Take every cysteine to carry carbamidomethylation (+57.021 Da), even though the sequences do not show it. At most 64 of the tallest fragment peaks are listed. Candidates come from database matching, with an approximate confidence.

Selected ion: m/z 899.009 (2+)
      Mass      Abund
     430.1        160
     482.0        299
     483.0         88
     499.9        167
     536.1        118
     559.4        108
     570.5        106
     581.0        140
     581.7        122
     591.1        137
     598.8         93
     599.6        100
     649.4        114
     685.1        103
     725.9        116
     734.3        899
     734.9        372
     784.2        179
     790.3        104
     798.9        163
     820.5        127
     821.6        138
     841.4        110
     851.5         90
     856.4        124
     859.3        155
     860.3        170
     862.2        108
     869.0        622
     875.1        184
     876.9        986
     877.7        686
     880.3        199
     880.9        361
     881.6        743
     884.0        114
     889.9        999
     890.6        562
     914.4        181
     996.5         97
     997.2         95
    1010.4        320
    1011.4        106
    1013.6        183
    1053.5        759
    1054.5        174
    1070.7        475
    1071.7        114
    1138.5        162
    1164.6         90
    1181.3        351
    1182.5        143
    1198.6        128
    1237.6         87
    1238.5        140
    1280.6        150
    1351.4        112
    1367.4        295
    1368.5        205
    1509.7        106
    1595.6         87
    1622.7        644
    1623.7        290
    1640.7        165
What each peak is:
ion	m/z
y4	430.1
y5 +E	559.4
y8 +SGR	859.3
y10 +PG	1013.6
y11 +G	1070.7
y12 +K	1198.6
y13++ +V	649.4
y14++ +A	685.1
y15++ +V	734.3
y16++ +E	798.9
b5	499.9
b8 +VKG	784.2
b9 +P	881.6
b13	1238.5
b14 +E	1367.4
b16 +AA	1509.7
b17 +I	1622.7
y8-H2O	841.4
y13-NH3	1280.6
precursor-H2O++	889.9
y11 13C	1071.7
b17 13C	1623.7
Candidates: {"TVEVAVKGPGSGREAAIR": "99%"}
Mods: none | Calculated mass: 1795.9904 Da | Intensity explained: 41% | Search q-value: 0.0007 | From protein: Small ribosomal subunit protein uS11 (rpsK, A0A2T5IP70) | Protein positions: 80-97 | Taxon: Trichococcus patagoniensis | Observed mass: 1796.003 Da

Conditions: The material is from Trichococcus patagoniensis. The study examines cold adaptation in the psychrotolerant bacterium Trichococcus patagoniensis, which grows best at 30 °C but can grow below 0 °C and produces exopolysaccharide in the cold. Proteomes of cells grown at 0 °C and 30 °C were compared in quadruplicate cultures. Each sample was split into 4 gel slices, and the exopolysaccharide was characterised. Sample details: strain: DSM 18806T; material: cells; treatment: growth at 0 °C; extract: French press lysate, in-gel tryptic digest; fraction: gel slice d. For digestion, trypsin was used. Instrument: LTQ Orbitrap, CID. Fragment tolerance: 0.5 m/z.